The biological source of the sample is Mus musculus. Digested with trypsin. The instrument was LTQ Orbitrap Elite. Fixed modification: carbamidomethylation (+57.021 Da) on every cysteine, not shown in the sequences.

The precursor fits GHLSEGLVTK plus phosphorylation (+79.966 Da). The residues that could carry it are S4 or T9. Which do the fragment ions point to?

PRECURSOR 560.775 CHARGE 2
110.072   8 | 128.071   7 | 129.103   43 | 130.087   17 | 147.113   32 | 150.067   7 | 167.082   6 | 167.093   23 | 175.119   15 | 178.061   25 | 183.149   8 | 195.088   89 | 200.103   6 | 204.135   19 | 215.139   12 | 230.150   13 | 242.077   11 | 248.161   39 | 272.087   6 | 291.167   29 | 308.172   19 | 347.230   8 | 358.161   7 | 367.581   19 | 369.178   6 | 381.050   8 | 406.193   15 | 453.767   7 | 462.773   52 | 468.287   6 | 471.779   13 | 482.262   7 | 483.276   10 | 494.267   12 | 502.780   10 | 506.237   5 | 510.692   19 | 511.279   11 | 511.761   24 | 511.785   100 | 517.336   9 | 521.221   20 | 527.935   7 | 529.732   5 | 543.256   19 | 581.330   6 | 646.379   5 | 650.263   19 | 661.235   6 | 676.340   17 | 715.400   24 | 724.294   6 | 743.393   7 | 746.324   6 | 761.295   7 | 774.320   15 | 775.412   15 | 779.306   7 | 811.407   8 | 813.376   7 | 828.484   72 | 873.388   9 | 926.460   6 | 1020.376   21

Evidence: y2+ at 248.161, b7+ at 774.320 and b8+ at 873.388. Fits S4. Does not fit T9. The answer is S4, corresponding to GHLS(+79.97)EGLVTK.

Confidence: confident, 99%
Peak identities: immonium H = 110.07, y1-H2O+ = 129.10, y1-NH3+ = 130.09, y1+ = 147.11, a2+ = 167.09, b2+ = 195.09, y2-H2O+ = 230.15, y2+ = 248.16, b3+ = 308.17, y3+ = 347.23, y9-H3PO4++ = 483.28, b5-H3PO4+ = 506.24, parent-H3PO4++ = 511.79, y5+ = 517.34, y6+ = 646.38, b6+ = 661.24, b7-H3PO4+ = 676.34, y7-H3PO4+ = 715.40, a7+ = 746.32, b7+ = 774.32, b8-H3PO4+ = 775.41, y7+ = 813.38, y8-H3PO4+ = 828.48, b8+ = 873.39, y8+ = 926.46